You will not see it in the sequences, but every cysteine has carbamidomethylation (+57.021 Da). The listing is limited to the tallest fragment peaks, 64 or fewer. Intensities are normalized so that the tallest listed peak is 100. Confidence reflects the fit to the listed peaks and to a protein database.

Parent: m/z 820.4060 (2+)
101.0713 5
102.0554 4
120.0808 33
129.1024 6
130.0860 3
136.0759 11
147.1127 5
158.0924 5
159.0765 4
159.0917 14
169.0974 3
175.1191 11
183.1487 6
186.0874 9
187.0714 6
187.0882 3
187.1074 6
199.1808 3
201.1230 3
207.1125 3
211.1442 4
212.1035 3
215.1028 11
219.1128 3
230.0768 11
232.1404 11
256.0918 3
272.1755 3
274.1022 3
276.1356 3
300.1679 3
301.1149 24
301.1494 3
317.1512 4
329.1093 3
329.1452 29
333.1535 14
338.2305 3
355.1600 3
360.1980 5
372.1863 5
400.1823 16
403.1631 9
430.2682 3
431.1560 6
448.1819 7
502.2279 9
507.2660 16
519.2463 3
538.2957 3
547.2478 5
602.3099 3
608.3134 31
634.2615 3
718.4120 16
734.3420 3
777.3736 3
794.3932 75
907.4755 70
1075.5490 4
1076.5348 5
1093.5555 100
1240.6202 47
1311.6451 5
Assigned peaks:
| m/z | ion |
|---|---|
| 175.1191 | y1 |
| 232.1404 | y2 |
| 360.1980 | y3 |
| 507.2660 | y4 |
| 608.3134 | y5 |
| 794.3932 | y6 |
| 907.4755 | y7 |
| 1093.5555 | y8 |
| 1240.6202 | y9 |
| 215.1028 | b2 |
| 329.1452 | b3 |
| 400.1823 | b4 |
| 547.2478 | b5 |
| 158.0924 | y1-NH3 |
| 777.3736 | y6-NH3 |
| 1075.5490 | y8-H2O |
| 1076.5348 | y8-NH3 |
| 187.1074 | a2 |
| 301.1494 | a3 |
| 372.1863 | a4 |
| 186.0874 | internal NA |
| 219.1128 | internal AF |
| 230.0768 | internal DN |
| 272.1755 | internal WL-CO |
| 276.1356 | internal FQ |
| 300.1679 | internal WL |
| 301.1149 | internal DNA |
| 333.1535 | internal NAF |
| 448.1819 | internal DNAF |
| 101.0713 | immonium Q |
| 120.0808 | immonium F |
| 159.0917 | immonium W |
Leading candidate: VDNAFWLWTFQGR
Reliability: 0.99
Elemental formula: C79H106N20O19
Precursor mass error: +1.9 ppm
Bonds covered: 11 of 12
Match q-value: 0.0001
Protein match: Eukaryotic translation initiation factor 3 subunit B (eif3ba, X1WET9)
Taxon: Danio rerio
Neutral mass: 1638.797 Da

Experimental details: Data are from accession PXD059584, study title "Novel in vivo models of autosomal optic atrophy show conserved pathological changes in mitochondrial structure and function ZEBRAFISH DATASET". Sample: Danio rerio. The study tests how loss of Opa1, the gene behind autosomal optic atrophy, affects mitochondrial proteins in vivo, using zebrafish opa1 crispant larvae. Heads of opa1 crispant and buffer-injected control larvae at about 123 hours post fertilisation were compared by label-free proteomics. Experimental condition: material: larval heads. Proteins were proteolysed with trypsin. Data were collected on Q Exactive. Charge deconvolution was applied to those fragments whose charge was readable.